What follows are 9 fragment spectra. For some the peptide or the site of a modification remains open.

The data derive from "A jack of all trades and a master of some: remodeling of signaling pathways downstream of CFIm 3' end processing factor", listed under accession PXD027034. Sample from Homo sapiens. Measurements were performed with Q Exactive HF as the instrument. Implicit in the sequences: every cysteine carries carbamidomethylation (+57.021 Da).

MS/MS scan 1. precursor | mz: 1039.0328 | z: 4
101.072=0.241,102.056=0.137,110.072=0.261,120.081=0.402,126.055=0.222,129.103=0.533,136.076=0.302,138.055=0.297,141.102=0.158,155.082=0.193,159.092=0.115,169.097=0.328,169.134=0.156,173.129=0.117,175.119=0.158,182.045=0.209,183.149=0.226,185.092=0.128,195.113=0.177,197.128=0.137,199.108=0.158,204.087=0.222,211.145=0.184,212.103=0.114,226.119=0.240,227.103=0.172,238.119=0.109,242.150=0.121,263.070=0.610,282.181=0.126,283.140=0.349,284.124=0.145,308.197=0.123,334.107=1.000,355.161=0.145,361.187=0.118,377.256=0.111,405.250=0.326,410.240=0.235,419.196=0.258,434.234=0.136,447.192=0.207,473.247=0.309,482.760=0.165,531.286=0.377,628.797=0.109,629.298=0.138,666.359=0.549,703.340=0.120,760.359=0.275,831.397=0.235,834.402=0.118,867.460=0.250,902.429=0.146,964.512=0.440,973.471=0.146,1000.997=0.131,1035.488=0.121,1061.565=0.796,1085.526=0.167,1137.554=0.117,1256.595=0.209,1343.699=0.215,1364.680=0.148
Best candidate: not identified

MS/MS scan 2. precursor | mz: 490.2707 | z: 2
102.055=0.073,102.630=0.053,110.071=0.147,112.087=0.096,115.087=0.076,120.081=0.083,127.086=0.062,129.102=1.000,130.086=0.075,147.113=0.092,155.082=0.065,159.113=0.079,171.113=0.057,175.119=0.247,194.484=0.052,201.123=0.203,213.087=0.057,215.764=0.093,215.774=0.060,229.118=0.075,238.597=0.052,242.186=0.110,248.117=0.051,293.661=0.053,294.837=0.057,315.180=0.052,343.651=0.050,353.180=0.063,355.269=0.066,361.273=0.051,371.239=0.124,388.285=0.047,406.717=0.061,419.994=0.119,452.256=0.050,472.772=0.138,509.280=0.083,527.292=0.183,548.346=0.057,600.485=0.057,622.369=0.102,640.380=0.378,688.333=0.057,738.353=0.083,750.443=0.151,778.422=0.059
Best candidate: LKISS[Phospho]PVR (75%); alternatively LKIS[Phospho]SPVR (25%)
Organism: Homo sapiens
Ion assignments (best match): [(112.087, "imm(R-17)"), (175.119, "y1"), (242.186, "b2"), (355.269, "b3"), (371.239, "y3"), (527.292, "y5-98"), (640.380, "y6-98"), (738.353, "y6")]

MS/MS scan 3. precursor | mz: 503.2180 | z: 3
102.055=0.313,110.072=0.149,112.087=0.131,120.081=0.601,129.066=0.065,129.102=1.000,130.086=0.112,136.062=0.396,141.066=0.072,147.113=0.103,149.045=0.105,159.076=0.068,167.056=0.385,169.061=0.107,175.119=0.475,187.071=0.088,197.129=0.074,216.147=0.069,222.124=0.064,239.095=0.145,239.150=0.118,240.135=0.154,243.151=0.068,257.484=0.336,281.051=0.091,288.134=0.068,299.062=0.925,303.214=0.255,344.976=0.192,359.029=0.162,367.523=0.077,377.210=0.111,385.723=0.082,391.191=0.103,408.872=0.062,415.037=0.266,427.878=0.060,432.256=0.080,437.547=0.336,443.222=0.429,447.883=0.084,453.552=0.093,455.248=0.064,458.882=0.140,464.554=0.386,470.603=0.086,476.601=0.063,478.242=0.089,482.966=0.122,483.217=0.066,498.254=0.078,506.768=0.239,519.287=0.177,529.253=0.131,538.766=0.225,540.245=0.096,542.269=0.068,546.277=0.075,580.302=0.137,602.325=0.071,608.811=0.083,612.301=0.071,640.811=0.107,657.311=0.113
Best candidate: EGFGRQS[Phospho]M[Oxidation]SEKR (95%)
Molecular formula: C57H95N20O24PS | Share of listed intensity explained: 27% | Organism: Homo sapiens | Order not shown by the fragments: E1-G2, F3-M8
Ion assignments: [(102.055, "a1"), (112.087, "imm(R-17)"), (120.081, "imm(F)"), (159.076, "a2"), (169.061, "b2-18"), (175.119, "y1"), (187.071, "b2"), (303.214, "y2"), (432.256, "y3"), (519.287, "y4"), (529.253, "b5-18"), (538.766, "y9-98(2+)"), (602.325, "y5-64"), (612.301, "y10-98(2+)"), (640.811, "y11-98(2+)"), (657.311, "b6-18")]

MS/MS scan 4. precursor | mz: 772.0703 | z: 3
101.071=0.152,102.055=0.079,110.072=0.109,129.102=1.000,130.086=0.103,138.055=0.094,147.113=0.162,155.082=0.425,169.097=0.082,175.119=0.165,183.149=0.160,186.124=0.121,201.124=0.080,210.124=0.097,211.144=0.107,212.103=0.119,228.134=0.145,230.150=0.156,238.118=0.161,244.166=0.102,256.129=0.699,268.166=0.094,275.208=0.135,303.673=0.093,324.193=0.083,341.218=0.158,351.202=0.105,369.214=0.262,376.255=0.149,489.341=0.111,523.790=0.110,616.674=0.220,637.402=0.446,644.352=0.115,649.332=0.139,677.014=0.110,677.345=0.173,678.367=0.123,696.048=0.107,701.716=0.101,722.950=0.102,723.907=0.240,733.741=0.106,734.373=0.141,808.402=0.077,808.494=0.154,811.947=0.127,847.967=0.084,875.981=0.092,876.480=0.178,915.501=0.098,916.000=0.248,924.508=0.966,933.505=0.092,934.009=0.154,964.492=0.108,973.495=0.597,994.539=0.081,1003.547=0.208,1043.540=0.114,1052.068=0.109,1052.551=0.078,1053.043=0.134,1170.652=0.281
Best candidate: IPGTPGAGGRLS[Phospho]PENNQVLTKK (99%)
Molecular formula: C96H165N30O34P | Share of listed intensity explained: 56% | Organism: Homo sapiens | Order not shown by the fragments: P5-S12, P13-V18
Ion assignments: [(101.071, "imm(Q)"), (102.055, "imm(E)"), (129.102, "y1-18"), (130.086, "y1-17"), (147.113, "y1"), (183.149, "a2"), (211.144, "b2"), (238.118, "internal PGT-18"), (256.129, "internal PGT"), (268.166, "b3"), (275.208, "y2"), (341.218, "a4"), (351.202, "b4-18"), (369.214, "b4"), (376.255, "y3"), (489.341, "y4"), (523.790, "b12-98(2+)"), (734.373, "y21(3+)"), (811.947, "y15-98(2+)"), (875.981, "y17-98(2+)"), (876.480, "y17-98(2+) M+1"), (924.508, "y18-98(2+)"), (964.492, "y18-18(2+)"), (973.495, "y18(2+)"), (1003.547, "y20-98(2+)"), (1052.068, "y21-98(2+)"), (1170.652, "y10")]

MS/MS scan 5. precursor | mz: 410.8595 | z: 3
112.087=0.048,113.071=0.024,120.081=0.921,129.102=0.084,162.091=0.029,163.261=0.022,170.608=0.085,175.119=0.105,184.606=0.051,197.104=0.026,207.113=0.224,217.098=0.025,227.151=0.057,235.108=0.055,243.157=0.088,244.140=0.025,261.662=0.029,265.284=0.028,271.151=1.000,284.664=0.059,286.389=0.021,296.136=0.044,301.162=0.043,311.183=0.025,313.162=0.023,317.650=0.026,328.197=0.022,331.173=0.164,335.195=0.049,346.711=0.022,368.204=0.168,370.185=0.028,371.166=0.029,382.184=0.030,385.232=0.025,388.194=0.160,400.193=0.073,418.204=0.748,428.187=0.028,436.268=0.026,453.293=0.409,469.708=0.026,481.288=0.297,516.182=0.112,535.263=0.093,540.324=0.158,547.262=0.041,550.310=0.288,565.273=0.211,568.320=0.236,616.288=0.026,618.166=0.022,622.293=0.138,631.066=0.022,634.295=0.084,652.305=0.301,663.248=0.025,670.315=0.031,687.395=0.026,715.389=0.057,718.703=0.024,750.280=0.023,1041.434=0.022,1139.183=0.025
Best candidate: RGGPISFSSS[Phospho]R (70%); alternatively RGGPISFSS[Phospho]SR (25%)
Organism: Homo sapiens
Ion assignments (best match): [(112.087, "imm(R-17)"), (120.081, "imm(F)"), (175.119, "y1"), (184.606, "b4(2+)"), (197.104, "b2-17"), (207.113, "internal SF-28"), (217.098, "internal SF-18"), (235.108, "internal SF"), (243.157, "a3"), (244.140, "y2-98"), (271.151, "b3"), (284.664, "b6(2+)"), (331.173, "y3-98"), (368.204, "b4"), (418.204, "y4-98"), (453.293, "a5"), (481.288, "b5"), (516.182, "y4"), (540.324, "a6"), (550.310, "b6-18"), (565.273, "y5-98"), (568.320, "b6"), (652.305, "y6-98"), (663.248, "y5"), (687.395, "a7"), (715.389, "b7"), (750.280, "y6")]

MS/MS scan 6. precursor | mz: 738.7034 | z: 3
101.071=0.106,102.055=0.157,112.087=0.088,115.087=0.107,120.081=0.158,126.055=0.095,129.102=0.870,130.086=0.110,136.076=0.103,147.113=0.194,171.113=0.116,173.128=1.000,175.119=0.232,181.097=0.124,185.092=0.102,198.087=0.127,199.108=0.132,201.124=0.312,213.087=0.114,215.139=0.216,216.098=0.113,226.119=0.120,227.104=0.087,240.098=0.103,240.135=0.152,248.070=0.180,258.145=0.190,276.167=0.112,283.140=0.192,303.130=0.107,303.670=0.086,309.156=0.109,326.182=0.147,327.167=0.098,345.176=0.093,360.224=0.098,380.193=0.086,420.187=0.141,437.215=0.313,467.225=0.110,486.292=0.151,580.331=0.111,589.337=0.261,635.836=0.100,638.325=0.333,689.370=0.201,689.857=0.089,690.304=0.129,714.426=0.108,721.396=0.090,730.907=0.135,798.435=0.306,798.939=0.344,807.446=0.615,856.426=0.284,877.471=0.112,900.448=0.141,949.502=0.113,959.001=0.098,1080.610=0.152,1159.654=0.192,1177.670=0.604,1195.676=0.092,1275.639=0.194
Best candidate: unknown

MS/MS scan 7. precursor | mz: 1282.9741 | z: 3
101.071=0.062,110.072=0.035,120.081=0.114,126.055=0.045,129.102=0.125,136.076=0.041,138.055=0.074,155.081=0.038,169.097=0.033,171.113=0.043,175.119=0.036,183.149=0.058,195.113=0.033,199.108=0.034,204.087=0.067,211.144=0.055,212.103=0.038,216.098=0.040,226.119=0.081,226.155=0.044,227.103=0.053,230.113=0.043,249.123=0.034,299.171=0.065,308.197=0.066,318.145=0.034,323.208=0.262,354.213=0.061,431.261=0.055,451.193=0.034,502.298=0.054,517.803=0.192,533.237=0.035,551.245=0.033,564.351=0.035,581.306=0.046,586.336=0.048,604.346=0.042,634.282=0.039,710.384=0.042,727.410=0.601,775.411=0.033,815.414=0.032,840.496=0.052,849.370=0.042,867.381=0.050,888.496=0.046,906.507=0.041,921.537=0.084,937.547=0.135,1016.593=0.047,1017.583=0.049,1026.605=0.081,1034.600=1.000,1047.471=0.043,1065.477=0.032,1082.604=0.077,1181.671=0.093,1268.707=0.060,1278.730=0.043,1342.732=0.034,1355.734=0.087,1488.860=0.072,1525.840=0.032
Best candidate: unknown

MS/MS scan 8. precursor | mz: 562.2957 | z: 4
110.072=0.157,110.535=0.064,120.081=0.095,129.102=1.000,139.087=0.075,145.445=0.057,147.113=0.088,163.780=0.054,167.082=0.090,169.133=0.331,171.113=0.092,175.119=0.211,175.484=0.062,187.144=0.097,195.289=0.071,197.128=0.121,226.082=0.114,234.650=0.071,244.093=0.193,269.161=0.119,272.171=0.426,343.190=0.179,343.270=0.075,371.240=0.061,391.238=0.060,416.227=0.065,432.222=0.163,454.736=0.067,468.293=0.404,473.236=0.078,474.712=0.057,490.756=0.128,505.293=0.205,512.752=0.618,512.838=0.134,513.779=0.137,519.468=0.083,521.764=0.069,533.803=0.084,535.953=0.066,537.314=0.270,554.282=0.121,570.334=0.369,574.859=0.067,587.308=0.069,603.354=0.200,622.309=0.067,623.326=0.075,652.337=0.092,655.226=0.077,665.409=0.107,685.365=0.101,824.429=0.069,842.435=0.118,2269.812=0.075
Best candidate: ENVKGGEKTPVSGSLKS[Phospho]PVPR (98%)
Molecular formula: C93H161N28O34P | Share of listed intensity explained: 34% | Organism: Homo sapiens | Order not shown by the fragments: E1-N2, V3-K8, P10-V11, S12-S17
Ion assignments: [(175.119, "y1"), (226.082, "b2-18"), (234.650, "y4(2+)"), (244.093, "b2"), (269.161, "y5-98(2+)"), (272.171, "y2"), (371.240, "y3"), (468.293, "y4"), (505.293, "y10-98(2+)"), (537.314, "y5-98"), (554.282, "y10(2+)"), (603.354, "y12-98(2+)"), (652.337, "y12(2+)"), (665.409, "y6-98"), (824.429, "b8-18"), (842.435, "b8")]

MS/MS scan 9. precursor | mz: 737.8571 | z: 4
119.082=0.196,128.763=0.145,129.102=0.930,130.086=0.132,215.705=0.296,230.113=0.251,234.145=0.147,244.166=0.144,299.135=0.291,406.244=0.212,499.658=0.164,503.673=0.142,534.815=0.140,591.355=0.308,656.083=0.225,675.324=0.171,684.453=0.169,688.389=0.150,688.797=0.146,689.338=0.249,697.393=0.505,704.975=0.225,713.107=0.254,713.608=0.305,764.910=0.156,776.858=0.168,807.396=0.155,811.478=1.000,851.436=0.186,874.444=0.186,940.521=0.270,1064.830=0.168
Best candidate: unassigned